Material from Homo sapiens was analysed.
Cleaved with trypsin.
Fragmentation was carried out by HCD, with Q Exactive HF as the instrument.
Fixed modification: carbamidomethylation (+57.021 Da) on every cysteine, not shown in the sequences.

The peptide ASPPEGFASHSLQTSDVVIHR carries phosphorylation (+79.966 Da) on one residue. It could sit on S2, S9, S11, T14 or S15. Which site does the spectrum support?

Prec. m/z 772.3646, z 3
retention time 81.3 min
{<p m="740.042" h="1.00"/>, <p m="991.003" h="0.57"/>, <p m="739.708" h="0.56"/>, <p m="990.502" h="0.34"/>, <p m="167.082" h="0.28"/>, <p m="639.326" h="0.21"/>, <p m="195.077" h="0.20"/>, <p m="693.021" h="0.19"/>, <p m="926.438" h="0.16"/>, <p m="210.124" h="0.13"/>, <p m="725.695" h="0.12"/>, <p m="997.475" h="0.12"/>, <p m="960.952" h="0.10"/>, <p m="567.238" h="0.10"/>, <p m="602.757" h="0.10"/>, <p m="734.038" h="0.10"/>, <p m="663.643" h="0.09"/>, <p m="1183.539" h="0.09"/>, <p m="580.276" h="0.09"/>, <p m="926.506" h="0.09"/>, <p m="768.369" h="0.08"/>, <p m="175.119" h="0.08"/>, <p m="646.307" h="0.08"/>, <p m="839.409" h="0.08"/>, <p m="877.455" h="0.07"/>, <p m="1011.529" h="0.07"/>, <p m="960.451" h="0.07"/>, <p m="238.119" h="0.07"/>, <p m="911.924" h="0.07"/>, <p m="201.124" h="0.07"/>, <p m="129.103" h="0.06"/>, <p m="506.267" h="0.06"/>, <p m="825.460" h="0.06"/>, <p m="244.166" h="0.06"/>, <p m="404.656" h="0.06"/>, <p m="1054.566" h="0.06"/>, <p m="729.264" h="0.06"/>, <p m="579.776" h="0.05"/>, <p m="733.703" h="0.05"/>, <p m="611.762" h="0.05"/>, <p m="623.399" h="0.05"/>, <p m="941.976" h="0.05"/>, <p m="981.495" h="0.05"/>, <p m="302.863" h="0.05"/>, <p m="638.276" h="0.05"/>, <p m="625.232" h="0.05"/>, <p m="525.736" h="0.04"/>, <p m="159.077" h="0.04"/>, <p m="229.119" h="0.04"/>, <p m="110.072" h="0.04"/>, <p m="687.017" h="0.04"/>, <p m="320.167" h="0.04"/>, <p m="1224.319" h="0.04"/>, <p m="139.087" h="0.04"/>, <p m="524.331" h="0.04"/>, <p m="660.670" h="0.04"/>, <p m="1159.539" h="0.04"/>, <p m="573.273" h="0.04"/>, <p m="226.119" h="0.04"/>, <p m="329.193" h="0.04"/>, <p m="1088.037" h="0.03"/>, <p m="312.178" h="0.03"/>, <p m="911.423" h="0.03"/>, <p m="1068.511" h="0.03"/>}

Looking at y16++ at 877.455, y17++ at 941.976 and y18++ at 990.502, the match is with S2, not with S9. For y16++ at 877.455, y17++ at 941.976 and y18++ at 990.502, S2 gives a match and placement on S11 gives none. The signal assigned to y16++ at 877.455, y8+ at 926.506 and y18++ at 990.502 is compatible with S2 and not with T14. The residue carrying it is S2: AS(+79.97)PPEGFASHSLQTSDVVIHR.

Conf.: 98%
Annotated peaks:
  740.042 parent-H3PO4+++ M+1
  991.003 y18++ M+1
  739.708 parent-H3PO4+++
  990.502 y18++
  693.021 y19+++
  926.506 y8+
  175.119 y1+
  646.307 b13-H3PO4++
  877.455 y16++
  238.119 b3-H3PO4+
  825.460 y7+
  1054.566 y9+
  623.399 y5+
  941.976 y17++
  981.495 y18-H2O++
  525.736 b11-H3PO4++
  110.072 imm(H)
  524.331 y4+
  660.670 y18+++
  312.178 y2+